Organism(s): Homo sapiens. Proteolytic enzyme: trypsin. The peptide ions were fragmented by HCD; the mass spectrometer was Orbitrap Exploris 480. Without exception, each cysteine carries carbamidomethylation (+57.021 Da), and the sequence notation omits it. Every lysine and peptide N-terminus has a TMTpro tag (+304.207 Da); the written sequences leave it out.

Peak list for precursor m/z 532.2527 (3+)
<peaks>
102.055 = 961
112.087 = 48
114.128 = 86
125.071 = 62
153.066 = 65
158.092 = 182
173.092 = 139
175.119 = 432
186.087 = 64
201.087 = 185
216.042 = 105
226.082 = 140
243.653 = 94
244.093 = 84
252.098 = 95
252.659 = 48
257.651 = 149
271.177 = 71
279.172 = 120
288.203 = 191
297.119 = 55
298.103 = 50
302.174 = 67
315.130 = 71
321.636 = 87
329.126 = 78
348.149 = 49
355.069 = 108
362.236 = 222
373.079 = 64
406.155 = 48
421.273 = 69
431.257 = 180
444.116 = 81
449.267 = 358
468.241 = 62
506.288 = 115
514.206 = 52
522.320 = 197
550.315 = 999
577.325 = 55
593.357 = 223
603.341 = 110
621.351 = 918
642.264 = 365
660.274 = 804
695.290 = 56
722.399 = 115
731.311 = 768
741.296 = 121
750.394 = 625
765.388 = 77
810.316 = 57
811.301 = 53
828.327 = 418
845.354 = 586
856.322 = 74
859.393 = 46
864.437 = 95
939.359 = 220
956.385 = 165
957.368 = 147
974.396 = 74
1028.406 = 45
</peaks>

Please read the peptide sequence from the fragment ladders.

With a charge of 3+, the precursor at m/z 532.2527 amounts to 1593.736 Da as a neutral molecule.

Reading from the C-terminal end, the y series starts at water plus a proton (19.018):
y1 175.119: +156.101 = R
y2 288.203: +113.084 = L/I
y 660.274: +372.071 = a gap that this step does not resolve
y 731.311: +71.037 = A
y 845.354: +114.043 = N
y 974.396: +129.042 = E
Intact peptide (MH+) less the final y ion: 620.35 = a gap that may be C(+57.02) + R, after taking off the terminal +304.21 (this step gives no order)

Start at 1.007 (a proton) and follow the b series from the N-terminus:
b1 362.236: +361.229 = G with the terminal +304.21
b2 449.267: +87.031 = S
b3 550.315: +101.048 = T
b4 621.351: +71.036 = A
b5 750.394: +129.043 = E
b6 864.437: +114.043 = N

That gives GSTAENA[gap 372.071]LR; these steps do not settle the rest. Read L as L or I.

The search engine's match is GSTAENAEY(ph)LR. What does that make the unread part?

372.071: EY(ph), 372.072 by calculation
The peptide's calculated mass is 1593.736 Da.

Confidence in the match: secure
Assignments:
imm(E)	102.055
imm(R-17)	112.087
y1-17	158.092
int(TA)	173.092
y1	175.119
int(NA)	186.087
int(AE)	201.087
imm(Y(ph))	216.042
int(EN-18)	226.082
int(EN)	244.093
y2-17	271.177
y2	288.203
int(AEN-18)	297.119
int(AEN)	315.130
y4-18^2	321.636
int(EY(ph)-18)	355.069
b1	362.236
int(EY(ph))	373.079
a2	421.273
b2-18	431.257
int(AEY(ph))	444.116
b2	449.267
y3-17	514.206
a3	522.320
b3	550.315
a4	593.357
b4-18	603.341
b4	621.351
y4-18	642.264
y4	660.274
a5	722.399
y5	731.311
b5	750.394
y6-17	828.327
y6	845.354
b6	864.437
y7-18	956.385
y7-17	957.368
y7	974.396
y8-17	1028.406